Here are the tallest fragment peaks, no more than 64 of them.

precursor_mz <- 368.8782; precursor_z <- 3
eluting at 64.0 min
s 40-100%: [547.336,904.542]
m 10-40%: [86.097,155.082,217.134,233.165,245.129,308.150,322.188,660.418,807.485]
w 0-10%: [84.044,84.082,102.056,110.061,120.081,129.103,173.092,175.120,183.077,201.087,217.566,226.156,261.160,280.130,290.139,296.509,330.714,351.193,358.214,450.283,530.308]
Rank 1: EAPFIPKFR
Match confidence: firm
Chemical formula: C54H81N13O12 | Error: +0.0 ppm | Intensity explained: 85% | Backbone bonds with an ion: 7 of 8 | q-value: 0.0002 | Protein match: cAMP-dependent protein kinase catalytic subunit beta (PRKACB, P22694) | Location: 312-320 | Order not shown by the fragments: E1-A2
What each peak is: y(4) = 547.336, y(7) = 904.542, PF internal = 245.129, y(3)-NH3 2+ = 217.134, y(6) = 807.485, y(5) = 660.418, y(2) = 322.188, FI-CO internal = 233.165, imm. L/I = 86.097, b(2)-H2O = 183.077, a(2) = 173.092, PFI internal = 358.214, imm. F = 120.081, y(5) 2+ = 330.714, y(3) = 450.283, y(1) = 175.120, imm. E-H2O = 84.044, a(1) = 102.056, FI internal = 261.160, PK internal = 226.156, imm. K-NH3 = 84.082, y(4)-NH3 = 530.308, b(3)-H2O = 280.130, b(2) = 201.087

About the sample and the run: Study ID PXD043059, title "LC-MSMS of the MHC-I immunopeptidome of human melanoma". The biological material was derived from Homo sapiens. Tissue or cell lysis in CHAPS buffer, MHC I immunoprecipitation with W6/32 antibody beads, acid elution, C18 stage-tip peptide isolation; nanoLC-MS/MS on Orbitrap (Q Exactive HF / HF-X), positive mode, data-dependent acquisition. Sample conditions: extract: MHC class I immunoprecipitated peptides. The peptides were measured without protease digestion.